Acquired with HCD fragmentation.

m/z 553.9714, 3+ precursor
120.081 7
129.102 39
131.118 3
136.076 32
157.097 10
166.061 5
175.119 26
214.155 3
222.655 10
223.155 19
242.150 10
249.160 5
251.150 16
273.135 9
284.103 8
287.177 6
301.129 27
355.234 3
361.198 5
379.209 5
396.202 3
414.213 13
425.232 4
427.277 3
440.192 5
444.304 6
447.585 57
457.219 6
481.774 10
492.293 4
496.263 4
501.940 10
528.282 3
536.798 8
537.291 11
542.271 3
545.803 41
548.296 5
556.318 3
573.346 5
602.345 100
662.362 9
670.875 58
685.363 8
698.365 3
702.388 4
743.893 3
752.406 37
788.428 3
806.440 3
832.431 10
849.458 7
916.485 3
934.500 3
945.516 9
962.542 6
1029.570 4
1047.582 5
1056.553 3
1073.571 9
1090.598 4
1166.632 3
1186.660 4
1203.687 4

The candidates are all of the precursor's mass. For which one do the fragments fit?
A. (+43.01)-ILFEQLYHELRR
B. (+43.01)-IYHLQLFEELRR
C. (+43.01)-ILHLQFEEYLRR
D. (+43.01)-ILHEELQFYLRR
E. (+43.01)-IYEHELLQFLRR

(+43.01)-IYHLQLFEELRR, candidate B. Totals of matched b and y ions: 7 for A, 19 for B, 5 for C, 5 for D and 6 for E.

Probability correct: 0.99
Peaks accounted for: 120.081 -> immonium F, 129.102 -> a1, 136.076 -> immonium Y, 157.097 -> b1, 175.119 -> y1, 214.155 -> internal LQ-CO, 222.655 -> y3^2+, 223.155 -> internal HL-CO, 242.150 -> internal LQ, 251.150 -> internal HL, 273.135 -> internal YH-CO, 287.177 -> y4^2+, 301.129 -> internal YH, 355.234 -> internal LQL, 379.209 -> internal HLQ, 414.213 -> internal YHL, 425.232 -> y6^2+, 427.277 -> y3-NH3, 444.304 -> y3, 447.585 -> y10^3+, 457.219 -> b3, 481.774 -> y7^2+, 492.293 -> internal HLQL, 501.940 -> y11^3+, 536.798 -> y8-H2O^2+, 537.291 -> y8-NH3^2+, 542.271 -> internal YHLQ, 545.803 -> y8^2+, 548.296 -> precursor-NH3^3+, 556.318 -> y4-NH3, 573.346 -> y4, 602.345 -> y9^2+, 662.362 -> y10-NH3^2+, 670.875 -> y10^2+, 685.363 -> y5-NH3, 698.365 -> b5, 702.388 -> y5, 743.893 -> y11-NH3^2+, 752.406 -> y11^2+, 832.431 -> y6-NH3, 849.458 -> y6, 945.516 -> y7-NH3, 962.542 -> y7, 1073.571 -> y8-NH3, 1090.598 -> y8, 1186.660 -> y9-NH3, 1203.687 -> y9